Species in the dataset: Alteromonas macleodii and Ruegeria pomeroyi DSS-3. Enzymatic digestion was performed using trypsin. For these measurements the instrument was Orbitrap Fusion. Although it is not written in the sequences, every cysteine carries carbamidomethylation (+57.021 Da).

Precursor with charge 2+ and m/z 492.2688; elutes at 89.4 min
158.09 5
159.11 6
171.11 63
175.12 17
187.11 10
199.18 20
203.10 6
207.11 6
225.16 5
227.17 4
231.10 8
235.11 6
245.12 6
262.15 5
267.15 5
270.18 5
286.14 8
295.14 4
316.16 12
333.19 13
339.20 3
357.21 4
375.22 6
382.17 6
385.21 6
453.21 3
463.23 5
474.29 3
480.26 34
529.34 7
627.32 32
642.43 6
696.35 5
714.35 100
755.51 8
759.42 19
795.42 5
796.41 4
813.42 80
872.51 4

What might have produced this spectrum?
AVVSFFASR
How sure: 99%

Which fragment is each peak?
y1 (175.12) | y2 (262.15) | y3 (333.19) | y4 (480.26) | y5 (627.32) | y6 (714.35) | y7 (813.42) | b2 (171.11) | b3 (270.18) | b4 (357.21) | y1-NH3 (158.09) | y2-NH3 (245.12) | y3-NH3 (316.16) | y4-NH3 (463.23) | y6-H2O (696.35) | y7-H2O (795.42) | b4-H2O (339.20) | internal VS-CO (159.11) | internal VS (187.11) | internal SF-CO (207.11) | internal SF (235.11) | internal FF-CO (267.15) | internal FF (295.14) | internal SFF (382.17)